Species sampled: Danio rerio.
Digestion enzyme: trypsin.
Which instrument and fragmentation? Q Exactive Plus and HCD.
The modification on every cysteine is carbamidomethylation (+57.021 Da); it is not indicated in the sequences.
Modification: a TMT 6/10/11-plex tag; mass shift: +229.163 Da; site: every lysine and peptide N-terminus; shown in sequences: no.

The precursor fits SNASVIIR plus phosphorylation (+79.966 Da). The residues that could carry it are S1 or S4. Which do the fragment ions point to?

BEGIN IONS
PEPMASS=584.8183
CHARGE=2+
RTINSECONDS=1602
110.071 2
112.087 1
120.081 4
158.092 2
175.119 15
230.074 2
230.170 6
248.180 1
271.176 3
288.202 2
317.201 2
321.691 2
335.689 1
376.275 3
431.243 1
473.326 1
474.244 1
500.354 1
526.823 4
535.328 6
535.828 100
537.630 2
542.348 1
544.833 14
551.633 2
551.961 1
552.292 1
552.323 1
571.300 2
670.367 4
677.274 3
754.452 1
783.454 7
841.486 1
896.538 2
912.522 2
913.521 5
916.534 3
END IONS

When tested against b1 at 317.201 and b2 at 431.243, the placement at S4 holds and the placement at S1 does not. S4 bears the modification, and the peptide is SNAS[Phospho]VIIR.

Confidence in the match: secure
Explained peaks: precursor-H3PO4²⁺ (535.828) | y1 (175.119) | b6-H3PO4 (783.454) | tag ion (230.170) | b5-H3PO4 (670.367) | y2-NH3 (271.176) | b7-H3PO4 (896.538) | b4-H3PO4 (571.300) | y2 (288.202) | y1-NH3 (158.092) | b1 (317.201) | imm(R-NH3) (112.087) | y7-H3PO4 (754.452) | y4 (500.354) | b2 (431.243)